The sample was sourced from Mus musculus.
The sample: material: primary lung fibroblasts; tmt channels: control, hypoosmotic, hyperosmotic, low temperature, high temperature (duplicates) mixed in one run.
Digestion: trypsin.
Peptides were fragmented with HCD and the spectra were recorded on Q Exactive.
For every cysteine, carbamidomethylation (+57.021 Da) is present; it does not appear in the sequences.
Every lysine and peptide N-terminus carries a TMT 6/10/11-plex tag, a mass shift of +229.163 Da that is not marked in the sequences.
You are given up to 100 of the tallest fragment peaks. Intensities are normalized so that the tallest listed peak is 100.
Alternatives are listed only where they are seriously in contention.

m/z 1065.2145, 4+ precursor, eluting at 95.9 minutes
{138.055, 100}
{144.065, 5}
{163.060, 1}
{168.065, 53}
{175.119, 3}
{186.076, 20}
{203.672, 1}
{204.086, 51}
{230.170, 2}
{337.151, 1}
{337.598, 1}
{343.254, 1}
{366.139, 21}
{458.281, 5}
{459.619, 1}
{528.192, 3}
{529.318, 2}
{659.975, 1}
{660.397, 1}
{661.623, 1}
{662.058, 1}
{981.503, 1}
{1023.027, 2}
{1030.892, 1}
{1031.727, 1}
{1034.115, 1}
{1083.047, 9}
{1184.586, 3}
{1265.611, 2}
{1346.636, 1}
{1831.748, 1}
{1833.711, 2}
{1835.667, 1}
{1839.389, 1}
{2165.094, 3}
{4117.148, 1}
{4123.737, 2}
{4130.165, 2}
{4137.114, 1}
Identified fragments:
oxonium HexNAc fragment	138.055
oxonium HexNAc fragment	144.065
oxonium HexNAc-2H2O	168.065
y1+	175.119
oxonium HexNAc-H2O	186.076
oxonium HexNAc	204.086
cleaved tag	230.170
b1+	343.254
oxonium HexHexNAc	366.139
b2+	458.281
oxonium Hex2HexNAc	528.192
b3+	529.318
Y0++	981.503
Y1++	1083.047
Y2++	1184.586
Y3++	1265.611
Y4++	1346.636
Y1+	2165.094
Ranking:
#1 LDAPTNLQFVNETDR with an N-glycan of about 2296 Da, composition not settled (high, 90%)
Neutral mass: 4256.829 Da